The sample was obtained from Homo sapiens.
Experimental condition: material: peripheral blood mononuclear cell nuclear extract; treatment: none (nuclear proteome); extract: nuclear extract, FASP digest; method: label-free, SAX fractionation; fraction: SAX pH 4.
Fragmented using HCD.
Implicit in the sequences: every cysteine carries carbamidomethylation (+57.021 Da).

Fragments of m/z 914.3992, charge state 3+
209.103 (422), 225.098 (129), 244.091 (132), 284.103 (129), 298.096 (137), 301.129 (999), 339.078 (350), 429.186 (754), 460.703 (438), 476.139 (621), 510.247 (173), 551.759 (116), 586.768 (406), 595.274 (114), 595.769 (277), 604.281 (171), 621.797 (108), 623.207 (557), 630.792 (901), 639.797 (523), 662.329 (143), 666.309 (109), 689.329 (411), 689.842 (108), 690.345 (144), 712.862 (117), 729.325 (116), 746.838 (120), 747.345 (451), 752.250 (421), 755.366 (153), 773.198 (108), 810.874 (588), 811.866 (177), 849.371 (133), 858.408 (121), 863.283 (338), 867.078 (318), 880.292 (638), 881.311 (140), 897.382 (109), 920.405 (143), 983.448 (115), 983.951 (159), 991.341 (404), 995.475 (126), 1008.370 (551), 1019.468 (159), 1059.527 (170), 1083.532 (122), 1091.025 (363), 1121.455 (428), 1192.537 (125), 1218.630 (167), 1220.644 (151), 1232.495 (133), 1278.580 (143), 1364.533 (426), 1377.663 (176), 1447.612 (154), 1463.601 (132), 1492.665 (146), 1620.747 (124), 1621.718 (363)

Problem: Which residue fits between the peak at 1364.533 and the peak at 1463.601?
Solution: They sit 99.068 apart, and that matches valine (V) (residue mass 99.068).

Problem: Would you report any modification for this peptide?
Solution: Negative.

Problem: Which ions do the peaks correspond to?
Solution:
| m/z | ion |
|---|---|
| 244.091 | DQ internal |
| 298.096 | HC internal |
| 301.129 | b2 |
| 339.078 | y2 |
| 429.186 | b3 |
| 460.703 | b8++ |
| 476.139 | y3 |
| 510.247 | b9++ |
| 551.759 | b10-H2O++ |
| 595.274 | b11-H2O++ |
| 595.769 | b11-NH3++ |
| 604.281 | b11++ |
| 623.207 | y4 |
| 630.792 | b12-H2O++ |
| 639.797 | b12++ |
| 689.329 | b13++ |
| 746.838 | b14++ |
| 752.250 | y5 |
| 810.874 | b15++ |
| 849.371 | b7 |
| 858.408 | b16-H2O++ |
| 863.283 | y6-NH3 |
| 880.292 | y6 |
| 920.405 | b8 |
| 991.341 | y7-NH3 |
| 995.475 | b18++ |
| 1008.370 | y7 |
| 1019.468 | b9 |
| 1121.455 | y8 |
| 1232.495 | y9-NH3 |
| 1278.580 | b12 |
| 1364.533 | y10 |
| 1377.663 | b13 |
| 1463.601 | y11 |
| 1492.665 | b14 |
| 1620.747 | b15 |

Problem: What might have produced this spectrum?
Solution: YHQPGHEAVTSAVDQLQQEFHCC (almost certain)

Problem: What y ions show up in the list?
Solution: y2, y3, y4, y5, y6, y7, y8, y10 and y11.